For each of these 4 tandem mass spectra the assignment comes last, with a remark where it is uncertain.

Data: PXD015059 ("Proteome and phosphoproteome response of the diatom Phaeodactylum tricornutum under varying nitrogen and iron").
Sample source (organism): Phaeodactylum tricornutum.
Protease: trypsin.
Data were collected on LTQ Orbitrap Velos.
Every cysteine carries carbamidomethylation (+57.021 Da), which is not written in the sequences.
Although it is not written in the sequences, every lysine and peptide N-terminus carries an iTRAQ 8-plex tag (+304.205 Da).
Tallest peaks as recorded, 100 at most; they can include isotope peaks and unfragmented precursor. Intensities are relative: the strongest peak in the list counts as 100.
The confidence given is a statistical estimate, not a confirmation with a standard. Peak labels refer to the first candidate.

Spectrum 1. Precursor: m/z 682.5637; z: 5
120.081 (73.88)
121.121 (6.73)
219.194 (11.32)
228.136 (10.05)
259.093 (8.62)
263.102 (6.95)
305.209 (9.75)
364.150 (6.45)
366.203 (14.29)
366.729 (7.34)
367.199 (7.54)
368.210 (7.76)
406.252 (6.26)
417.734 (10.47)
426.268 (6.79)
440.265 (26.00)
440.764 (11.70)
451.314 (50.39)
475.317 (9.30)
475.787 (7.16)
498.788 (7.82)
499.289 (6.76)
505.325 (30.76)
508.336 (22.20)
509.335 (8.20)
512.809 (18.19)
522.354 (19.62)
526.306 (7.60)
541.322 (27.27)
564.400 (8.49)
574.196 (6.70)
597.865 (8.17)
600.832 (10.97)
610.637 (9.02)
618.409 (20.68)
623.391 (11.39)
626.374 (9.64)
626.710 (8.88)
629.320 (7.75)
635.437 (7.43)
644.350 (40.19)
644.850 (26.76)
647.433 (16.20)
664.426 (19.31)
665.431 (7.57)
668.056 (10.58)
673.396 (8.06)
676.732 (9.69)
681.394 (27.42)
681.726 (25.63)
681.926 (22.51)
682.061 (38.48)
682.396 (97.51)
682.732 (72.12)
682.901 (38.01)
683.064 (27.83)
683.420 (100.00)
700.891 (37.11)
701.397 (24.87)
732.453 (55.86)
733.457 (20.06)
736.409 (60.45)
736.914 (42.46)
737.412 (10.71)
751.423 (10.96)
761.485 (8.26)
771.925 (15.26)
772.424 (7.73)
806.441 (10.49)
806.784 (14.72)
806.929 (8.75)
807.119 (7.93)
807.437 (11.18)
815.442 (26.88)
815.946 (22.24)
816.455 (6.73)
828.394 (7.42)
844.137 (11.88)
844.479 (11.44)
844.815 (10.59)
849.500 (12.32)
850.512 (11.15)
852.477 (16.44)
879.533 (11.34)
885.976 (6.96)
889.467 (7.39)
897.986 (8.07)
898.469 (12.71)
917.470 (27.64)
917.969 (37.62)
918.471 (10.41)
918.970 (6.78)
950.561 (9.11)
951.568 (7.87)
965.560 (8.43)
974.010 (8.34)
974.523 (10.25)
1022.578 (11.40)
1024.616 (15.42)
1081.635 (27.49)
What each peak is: y1+ +K at 451.314, y3+ +PV at 647.433, y4+ +N at 761.485, y8++ at 600.832, y9++ +S at 644.350, y10++ +L at 700.891, y11++ +A at 736.409, y12++ +A at 771.925, y13++ +S at 815.442, y15++ +GM(+15.99) at 917.470, y16++ +L at 974.010, b1+ +T at 406.252, b2+ +V at 505.325, b3+ +L at 618.409, b4+ +N at 732.453, b6+ +FA at 950.561, y13-H2O++ at 806.441, y13-NH3++ at 806.929, TFD internal at 364.150, intact tag at 305.209, tag reporter at 121.121, y9++ isotope at 644.850, y10++ isotope at 701.397, b4+ isotope at 733.457, y11++ isotope at 736.914, y11++ 2nd isotope at 737.412, y12++ isotope at 772.424, y13-NH3++ isotope at 807.437, y13++ isotope at 815.946, y13++ 2nd isotope at 816.455, y15++ isotope at 917.969, y15++ 2nd isotope at 918.471, y15++ 3rd isotope at 918.970, b6+ isotope at 951.568
First choice: TVLNFATFDFLGM(+15.99)SAALSSNTHNPVK isolated at M+2
Confidence in the match: confident
Protein: serine C-palmitoyltransferase (PHATR_41807, B5Y5K0)
Position in protein: 13-38
Neutral mass: 3407.782 Da (M+2 peak)

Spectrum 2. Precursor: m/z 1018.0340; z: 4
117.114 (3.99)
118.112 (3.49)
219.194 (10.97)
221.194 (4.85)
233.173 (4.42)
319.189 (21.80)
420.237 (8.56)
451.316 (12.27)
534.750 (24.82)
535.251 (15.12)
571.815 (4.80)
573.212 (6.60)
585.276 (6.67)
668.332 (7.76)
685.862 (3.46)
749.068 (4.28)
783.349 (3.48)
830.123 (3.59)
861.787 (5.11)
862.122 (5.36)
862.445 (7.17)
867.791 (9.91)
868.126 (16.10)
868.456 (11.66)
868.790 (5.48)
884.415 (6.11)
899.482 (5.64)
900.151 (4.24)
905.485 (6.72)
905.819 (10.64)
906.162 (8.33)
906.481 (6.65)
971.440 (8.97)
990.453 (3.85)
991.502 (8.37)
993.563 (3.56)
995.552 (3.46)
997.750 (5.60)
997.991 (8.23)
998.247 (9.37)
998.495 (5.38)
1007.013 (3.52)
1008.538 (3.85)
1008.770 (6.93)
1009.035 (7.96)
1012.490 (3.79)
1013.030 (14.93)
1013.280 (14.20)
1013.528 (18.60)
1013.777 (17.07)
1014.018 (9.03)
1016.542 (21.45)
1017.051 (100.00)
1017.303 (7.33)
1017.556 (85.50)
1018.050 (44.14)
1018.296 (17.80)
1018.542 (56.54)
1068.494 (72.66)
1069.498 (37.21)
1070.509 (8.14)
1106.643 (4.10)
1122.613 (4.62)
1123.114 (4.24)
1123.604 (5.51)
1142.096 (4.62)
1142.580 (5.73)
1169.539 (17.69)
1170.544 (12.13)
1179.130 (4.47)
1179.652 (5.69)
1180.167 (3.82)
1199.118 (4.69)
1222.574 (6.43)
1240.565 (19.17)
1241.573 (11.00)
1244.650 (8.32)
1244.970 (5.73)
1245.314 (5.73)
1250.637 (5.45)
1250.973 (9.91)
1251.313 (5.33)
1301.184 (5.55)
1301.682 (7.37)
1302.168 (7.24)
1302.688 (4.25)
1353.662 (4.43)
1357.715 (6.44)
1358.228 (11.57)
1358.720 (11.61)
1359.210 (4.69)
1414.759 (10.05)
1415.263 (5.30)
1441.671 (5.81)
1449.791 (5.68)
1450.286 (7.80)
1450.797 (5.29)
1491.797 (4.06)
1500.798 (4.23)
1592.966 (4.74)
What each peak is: no ion series assigned
First choice: no confident match
Neutral mass: 4068.107 Da

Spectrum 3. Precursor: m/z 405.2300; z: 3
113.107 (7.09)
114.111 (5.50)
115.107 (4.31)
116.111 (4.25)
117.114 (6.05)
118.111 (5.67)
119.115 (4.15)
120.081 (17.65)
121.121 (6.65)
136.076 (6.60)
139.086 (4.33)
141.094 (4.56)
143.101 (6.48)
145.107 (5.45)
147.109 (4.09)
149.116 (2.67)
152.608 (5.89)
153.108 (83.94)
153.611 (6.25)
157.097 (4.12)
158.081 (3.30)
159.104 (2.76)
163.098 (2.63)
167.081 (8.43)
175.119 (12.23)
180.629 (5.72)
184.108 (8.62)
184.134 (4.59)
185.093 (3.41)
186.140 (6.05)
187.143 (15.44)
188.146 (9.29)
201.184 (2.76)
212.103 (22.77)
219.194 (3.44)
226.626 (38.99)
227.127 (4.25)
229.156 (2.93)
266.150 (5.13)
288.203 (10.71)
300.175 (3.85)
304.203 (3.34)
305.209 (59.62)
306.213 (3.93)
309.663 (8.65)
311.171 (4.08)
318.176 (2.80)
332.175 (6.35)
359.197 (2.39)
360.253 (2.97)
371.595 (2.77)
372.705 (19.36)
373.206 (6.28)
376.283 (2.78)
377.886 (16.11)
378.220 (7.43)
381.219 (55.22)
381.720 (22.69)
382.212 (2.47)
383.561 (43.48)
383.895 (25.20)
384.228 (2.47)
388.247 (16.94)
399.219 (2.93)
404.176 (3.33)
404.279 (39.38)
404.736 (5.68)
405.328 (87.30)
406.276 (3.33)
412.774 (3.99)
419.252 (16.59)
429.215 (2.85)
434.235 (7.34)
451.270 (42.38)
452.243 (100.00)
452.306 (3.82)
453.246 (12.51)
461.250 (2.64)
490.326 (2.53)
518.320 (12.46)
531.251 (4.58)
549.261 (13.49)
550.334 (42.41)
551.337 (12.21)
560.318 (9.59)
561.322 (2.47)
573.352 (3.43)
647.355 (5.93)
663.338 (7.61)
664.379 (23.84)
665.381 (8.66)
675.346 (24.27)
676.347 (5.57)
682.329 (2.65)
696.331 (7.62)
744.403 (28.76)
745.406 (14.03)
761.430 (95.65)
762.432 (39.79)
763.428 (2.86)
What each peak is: y1+ +R at 175.119, y2+ +L at 288.203, y3+ +Y at 451.270, y4+ +V at 550.334, y5+ +N at 664.379, y6+ +P at 761.430, y6++ at 381.219, b1+ +M(+15.99) at 452.243, b3+ +PN at 663.338, y3-NH3+ at 434.235, y5-NH3+ at 647.355, y6-NH3++ at 372.705, b4-H2O+ at 744.403, precursor-CH4SO+++ at 383.561, precursor-NH3+++ at 399.219, PN-CO internal at 184.108, PN internal at 212.103, PNV internal at 311.171, imm(Y) at 136.076, tag reporter at 113.107, tag reporter at 114.111, tag reporter at 115.107, tag reporter at 116.111, tag reporter at 117.114, tag reporter at 118.111, tag reporter at 119.115, tag reporter at 121.121, y6-NH3++ isotope at 373.206, y6++ isotope at 381.720, precursor-CH4SO+++ isotope at 383.895, precursor-CH4SO+++ 2nd isotope at 384.228, b1+ isotope at 453.246, y4+ isotope at 551.337, y5+ isotope at 665.381, b4-H2O+ isotope at 745.406, y6+ isotope at 762.432
First choice: M(+15.99)PNVYLR isolated at M+1
Confidence in the match: confident
Protein: Small nuclear ribonucleoprotein Sm D3 (PTTT1_LOCUS1575, A0A8J9TCL2)
Position in protein: 59-65
Neutral mass: 1212.668 Da (M+1 peak)

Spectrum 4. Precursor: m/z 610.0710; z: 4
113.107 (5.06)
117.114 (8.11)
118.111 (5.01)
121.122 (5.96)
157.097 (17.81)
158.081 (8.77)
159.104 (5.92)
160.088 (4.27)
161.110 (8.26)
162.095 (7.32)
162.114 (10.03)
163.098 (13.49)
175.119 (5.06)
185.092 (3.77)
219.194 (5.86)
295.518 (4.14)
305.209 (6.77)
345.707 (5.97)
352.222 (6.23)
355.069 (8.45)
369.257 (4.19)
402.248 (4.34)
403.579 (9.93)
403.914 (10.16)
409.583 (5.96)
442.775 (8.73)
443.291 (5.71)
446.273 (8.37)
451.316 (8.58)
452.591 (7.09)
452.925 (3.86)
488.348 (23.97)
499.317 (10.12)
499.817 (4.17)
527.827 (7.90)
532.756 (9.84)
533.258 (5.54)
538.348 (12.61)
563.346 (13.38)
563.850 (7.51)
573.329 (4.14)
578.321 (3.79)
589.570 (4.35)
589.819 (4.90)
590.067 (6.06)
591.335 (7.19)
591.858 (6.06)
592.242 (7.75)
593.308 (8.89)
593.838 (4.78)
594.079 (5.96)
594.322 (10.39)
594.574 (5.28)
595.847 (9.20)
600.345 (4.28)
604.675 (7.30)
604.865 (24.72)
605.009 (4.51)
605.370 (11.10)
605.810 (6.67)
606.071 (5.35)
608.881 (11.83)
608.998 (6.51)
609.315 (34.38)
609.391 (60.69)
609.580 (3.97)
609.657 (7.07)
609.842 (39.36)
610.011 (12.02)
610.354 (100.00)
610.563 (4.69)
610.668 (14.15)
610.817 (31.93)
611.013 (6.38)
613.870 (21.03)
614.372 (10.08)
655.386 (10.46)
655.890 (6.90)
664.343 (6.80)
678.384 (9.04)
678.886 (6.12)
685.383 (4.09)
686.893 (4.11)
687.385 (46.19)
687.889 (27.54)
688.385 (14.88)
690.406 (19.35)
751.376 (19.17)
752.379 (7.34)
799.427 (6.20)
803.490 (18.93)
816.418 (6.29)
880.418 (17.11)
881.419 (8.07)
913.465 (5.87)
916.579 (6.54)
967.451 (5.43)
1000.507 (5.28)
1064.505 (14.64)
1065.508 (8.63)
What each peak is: y1+ +R at 175.119, y4+ +GTI at 446.273, y5+ +M(+15.99) at 593.308, y6+ +A at 664.343, y7+ +S at 751.376, y8+ +E at 880.418, y9+ +S at 967.451, y10+ +P at 1064.505, y10++ at 532.756, b1++ +K at 369.257, b7++ at 687.385, y6-CH4SO+ at 600.345, y8-CH4SO+ at 816.418, y10-CH4SO+ at 1000.507, b7-H2O++ at 678.384, tag reporter at 113.107, tag reporter at 117.114, tag reporter at 118.111, tag reporter at 121.122, y10++ isotope at 533.258, b7-H2O++ isotope at 678.886, b7++ isotope at 687.889, b7++ 2nd isotope at 688.385, y7+ isotope at 752.379, y8+ isotope at 881.419, y10+ isotope at 1065.508
First choice: KMLGATM(+31.99)PSESAM(+15.99)GTIR
Confidence in the match: tentative
Other candidates: KM(+31.99)LGATMPSESAM(+15.99)GTIR (doubtful)
Protein: Nucleoside diphosphate kinase (NDK2, B7G2S9)
Position in protein: 86-102
Neutral mass: 2436.255 Da